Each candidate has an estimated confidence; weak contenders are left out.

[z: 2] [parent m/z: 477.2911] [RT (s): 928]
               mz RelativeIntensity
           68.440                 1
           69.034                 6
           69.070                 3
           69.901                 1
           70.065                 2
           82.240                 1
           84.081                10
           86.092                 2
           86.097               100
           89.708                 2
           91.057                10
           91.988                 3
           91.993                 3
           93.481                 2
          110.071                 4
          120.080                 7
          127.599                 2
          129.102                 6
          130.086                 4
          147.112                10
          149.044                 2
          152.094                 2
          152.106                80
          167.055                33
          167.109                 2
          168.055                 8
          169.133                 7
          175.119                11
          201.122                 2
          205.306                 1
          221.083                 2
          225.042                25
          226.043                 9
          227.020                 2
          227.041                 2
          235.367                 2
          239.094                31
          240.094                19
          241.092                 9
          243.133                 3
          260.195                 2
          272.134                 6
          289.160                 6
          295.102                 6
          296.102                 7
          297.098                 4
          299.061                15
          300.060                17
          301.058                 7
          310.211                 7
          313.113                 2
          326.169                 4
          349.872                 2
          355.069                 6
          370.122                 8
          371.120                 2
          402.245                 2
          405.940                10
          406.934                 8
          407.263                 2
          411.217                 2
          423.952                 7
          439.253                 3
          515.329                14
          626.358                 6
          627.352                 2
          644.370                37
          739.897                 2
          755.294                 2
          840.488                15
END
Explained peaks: 175.119 y(1) | 289.160 y(2) | 402.245 y(3) | 515.329 y(4) | 644.370 y(5) | 840.488 y(6) | 310.211 b(2) | 439.253 b(3) | 272.134 y(2)-17 | 626.358 y(5)-18 | 86.097 immonium L/I
Best candidate: IK(+68.03)ELINR [99%]
Calculated monoisotopic mass: 952.5706 Da
Share of listed intensity explained: 32%
Bonds covered: 6 of 6
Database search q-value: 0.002
Observed mass: 952.568 Da

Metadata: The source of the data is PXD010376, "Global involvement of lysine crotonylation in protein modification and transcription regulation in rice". Origin (species): Oryza sativa. Cleaved with trypsin. Spectra were recorded on Q Exactive using HCD fragmentation.